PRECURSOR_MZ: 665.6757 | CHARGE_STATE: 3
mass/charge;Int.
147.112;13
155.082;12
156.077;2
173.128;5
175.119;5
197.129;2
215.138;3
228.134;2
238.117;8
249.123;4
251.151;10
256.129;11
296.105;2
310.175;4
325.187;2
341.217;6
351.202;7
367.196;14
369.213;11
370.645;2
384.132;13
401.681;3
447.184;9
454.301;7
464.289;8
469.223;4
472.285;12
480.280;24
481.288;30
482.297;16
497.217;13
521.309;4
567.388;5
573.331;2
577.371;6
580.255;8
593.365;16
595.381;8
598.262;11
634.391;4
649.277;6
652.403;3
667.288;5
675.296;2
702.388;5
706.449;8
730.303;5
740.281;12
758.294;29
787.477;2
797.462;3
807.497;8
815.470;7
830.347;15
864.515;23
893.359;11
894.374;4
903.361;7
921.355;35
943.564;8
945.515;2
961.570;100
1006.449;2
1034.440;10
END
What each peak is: y9 (961.57), b7 (921.36), y9^2 (481.29), b6 (758.29), y4 (480.28), y8 (864.52), y5 (593.37), int(PGTLL) (482.30), y3 (367.20), b4 (497.22), y1 (147.11), b3 (384.13), int(PG) (155.08), b6-18 (740.28), y9-18^2 (472.29), b5 (598.26), int(LPGT) (369.21), int(PGT) (256.13), a7 (893.36), int(HL) (251.15), b8 (1034.44), int(PGTLLL) (595.38), y9-18 (943.56), y7 (807.50), int(PGT-18) (238.12), b5-18 (580.26), y6 (706.45), a6 (730.30), a4 (469.22), y2 (310.18), int(LT) (215.14), a8 (1006.45), b6-18^2 (370.65), int(LT-18) (197.13)
Candidates: {"MDHLTC(+57.02)YLPGTLLLGYK": "99%"}
Modified residues: carbamidomethylation on C6
Elemental formula: C91H143N21O25S2
Mass error: +2.4 ppm
Share of listed intensity explained: 77%
Bond coverage: 14 of 16
Order not shown by the fragments: M1-H3

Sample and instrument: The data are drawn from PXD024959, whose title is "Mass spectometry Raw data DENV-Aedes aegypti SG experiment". The study covers Aedes aegypti and Dengue virus. Digestion: trypsin.